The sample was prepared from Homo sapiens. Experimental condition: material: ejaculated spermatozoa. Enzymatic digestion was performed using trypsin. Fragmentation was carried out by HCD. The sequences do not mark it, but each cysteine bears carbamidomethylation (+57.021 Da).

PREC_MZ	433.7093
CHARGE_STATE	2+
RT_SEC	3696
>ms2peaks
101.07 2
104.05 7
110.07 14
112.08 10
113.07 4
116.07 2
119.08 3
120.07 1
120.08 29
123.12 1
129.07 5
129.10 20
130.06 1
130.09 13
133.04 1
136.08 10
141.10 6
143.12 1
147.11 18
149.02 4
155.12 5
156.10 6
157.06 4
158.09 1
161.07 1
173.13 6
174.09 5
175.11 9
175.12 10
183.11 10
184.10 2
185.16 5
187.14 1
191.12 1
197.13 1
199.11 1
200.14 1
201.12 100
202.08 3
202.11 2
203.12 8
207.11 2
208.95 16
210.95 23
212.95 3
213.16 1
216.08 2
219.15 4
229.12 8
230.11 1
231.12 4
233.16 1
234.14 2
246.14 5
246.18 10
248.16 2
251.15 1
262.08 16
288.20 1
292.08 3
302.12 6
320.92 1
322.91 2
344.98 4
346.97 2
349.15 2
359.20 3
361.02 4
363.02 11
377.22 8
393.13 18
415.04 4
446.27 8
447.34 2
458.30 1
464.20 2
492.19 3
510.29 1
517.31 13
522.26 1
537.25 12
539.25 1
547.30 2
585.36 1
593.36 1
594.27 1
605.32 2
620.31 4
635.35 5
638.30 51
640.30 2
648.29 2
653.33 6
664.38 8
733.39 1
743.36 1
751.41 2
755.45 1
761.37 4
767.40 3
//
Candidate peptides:
1. DLTCMVK 98%
Chemical formula: C35H63N9O12S2 | Error: +0.3 ppm | Share of listed intensity explained: 42% | Protein match: Leucine-rich repeat and coiled-coil domain-containing protein 1 (LRRCC1, Q9C099) | Location: 691-697 | Taxon: Homo sapiens | Neutral mass: 865.404 Da | Residues whose order the peaks leave open: D1-L2
Peak annotations:
- 104.05: immonium M
- 129.10: y1-H2O
- 130.09: y1-NH3
- 133.04: immonium C(cam)
- 147.11: y1
- 201.12: a2
- 229.12: b2
- 246.18: y2
- 377.22: y3
- 393.13: int. TCM
- 492.19: int. TCMV
- 537.25: y4
- 638.30: y5